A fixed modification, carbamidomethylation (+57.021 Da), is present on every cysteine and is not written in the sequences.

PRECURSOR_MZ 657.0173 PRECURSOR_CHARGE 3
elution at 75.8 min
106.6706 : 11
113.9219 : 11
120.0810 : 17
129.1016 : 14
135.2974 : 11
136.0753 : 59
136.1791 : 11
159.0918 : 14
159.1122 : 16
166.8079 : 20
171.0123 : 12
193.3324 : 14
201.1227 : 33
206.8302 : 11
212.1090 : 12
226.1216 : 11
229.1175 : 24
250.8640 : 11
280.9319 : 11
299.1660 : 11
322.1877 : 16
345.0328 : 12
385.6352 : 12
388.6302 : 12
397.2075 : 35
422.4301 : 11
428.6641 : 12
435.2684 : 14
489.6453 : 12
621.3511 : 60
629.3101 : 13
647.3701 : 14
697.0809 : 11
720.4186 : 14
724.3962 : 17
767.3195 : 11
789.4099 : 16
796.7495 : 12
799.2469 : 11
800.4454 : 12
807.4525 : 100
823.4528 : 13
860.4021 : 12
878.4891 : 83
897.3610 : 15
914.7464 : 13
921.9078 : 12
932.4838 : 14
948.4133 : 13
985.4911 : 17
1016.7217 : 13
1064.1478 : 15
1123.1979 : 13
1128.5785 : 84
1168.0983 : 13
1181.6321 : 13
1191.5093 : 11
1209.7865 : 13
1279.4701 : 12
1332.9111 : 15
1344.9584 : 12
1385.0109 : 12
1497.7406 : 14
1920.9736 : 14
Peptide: EVSVVDLVSYASVWLFR
Confidence in the match: very strong, 99%
Could also be: -
Modified residues: none
Calculated monoisotopic mass: 1968.0357 Da
Explained intensity: 49%
Bonds covered: 9 of 16
Organism: Homo sapiens
Residues the ladder does not order: E1-V2, S3-D6, L7-V8, S9-Y10, F16-R17
Peak identities:
106.6706 : 11 n/a
113.9219 : 11 n/a
120.0810 : 17 F immonium
129.1016 : 14 n/a
135.2974 : 11 n/a
136.0753 : 59 Y immonium
136.1791 : 11 n/a
159.0918 : 14 W immonium
159.1122 : 16 n/a
166.8079 : 20 n/a
171.0123 : 12 n/a
193.3324 : 14 n/a
201.1227 : 33 a2
206.8302 : 11 n/a
212.1090 : 12 n/a
226.1216 : 11 n/a
229.1175 : 24 b2
250.8640 : 11 n/a
280.9319 : 11 n/a
299.1660 : 11 n/a
322.1877 : 16 y2
345.0328 : 12 n/a
385.6352 : 12 n/a
388.6302 : 12 n/a
397.2075 : 35 b4-H2O
422.4301 : 11 n/a
428.6641 : 12 n/a
435.2684 : 14 y3
489.6453 : 12 n/a
621.3511 : 60 y4
629.3101 : 13 b6
647.3701 : 14 n/a
697.0809 : 11 n/a
720.4186 : 14 y5
724.3962 : 17 b7-H2O
767.3195 : 11 n/a
789.4099 : 16 n/a
796.7495 : 12 n/a
799.2469 : 11 n/a
800.4454 : 12 n/a
807.4525 : 100 y6
823.4528 : 13 b8-H2O
860.4021 : 12 n/a
878.4891 : 83 y7
897.3610 : 15 n/a
914.7464 : 13 n/a
921.9078 : 12 n/a
932.4838 : 14 n/a
948.4133 : 13 n/a
985.4911 : 17 n/a
1016.7217 : 13 n/a
1064.1478 : 15 n/a
1123.1979 : 13 n/a
1128.5785 : 84 y9
1168.0983 : 13 n/a
1181.6321 : 13 n/a
1191.5093 : 11 n/a
1209.7865 : 13 n/a
1279.4701 : 12 n/a
1332.9111 : 15 n/a
1344.9584 : 12 n/a
1385.0109 : 12 n/a
1497.7406 : 14 n/a
1920.9736 : 14 n/a

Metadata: This one is from Homo sapiens. Sample conditions: clinical group: histologically normal; time: adult; material: liver; extract: SDS-PAGE gel protein fractionation; method: gel fractionation, LTQ Orbitrap Velos; fraction: 15. Enzyme: trypsin. Acquired with HCD fragmentation.